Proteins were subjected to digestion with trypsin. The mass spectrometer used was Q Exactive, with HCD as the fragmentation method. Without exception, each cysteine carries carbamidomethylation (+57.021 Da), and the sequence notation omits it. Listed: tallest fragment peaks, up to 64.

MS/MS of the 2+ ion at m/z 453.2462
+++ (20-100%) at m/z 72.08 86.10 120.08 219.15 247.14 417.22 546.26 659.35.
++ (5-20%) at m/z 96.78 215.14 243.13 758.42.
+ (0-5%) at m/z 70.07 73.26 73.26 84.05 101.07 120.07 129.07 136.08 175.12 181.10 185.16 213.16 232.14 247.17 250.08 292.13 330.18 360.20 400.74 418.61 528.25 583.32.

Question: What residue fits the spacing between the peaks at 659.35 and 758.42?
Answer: For a gap of 99.07, the match is valine (V), with residue mass 99.07.

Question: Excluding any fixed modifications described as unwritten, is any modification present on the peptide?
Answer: None to report.

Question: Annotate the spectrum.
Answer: 72.08 (imm. V), 84.05 (imm. E-H2O), 86.10 (imm. L/I), 101.07 (imm. Q), 120.08 (imm. F), 175.12 (y1), 185.16 (internal VL-CO), 213.16 (internal VL), 215.14 (internal LE-CO), 219.15 (a2), 232.14 (y2), 243.13 (internal LE), 247.14 (b2), 330.18 (y6^2), 360.20 (y3), 417.22 (y4), 528.25 (y5-H2O), 546.26 (y5), 659.35 (y6), 758.42 (y7)

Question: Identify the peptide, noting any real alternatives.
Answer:
1) FVLEGQGR [firm, 99%]

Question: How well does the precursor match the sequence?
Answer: Expected m/z 453.2456; deviation +1.3 ppm.

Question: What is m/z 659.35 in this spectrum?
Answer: The ion y6 accounts for m/z 659.35: the last 6 residues (LEGQGR), charge 1+.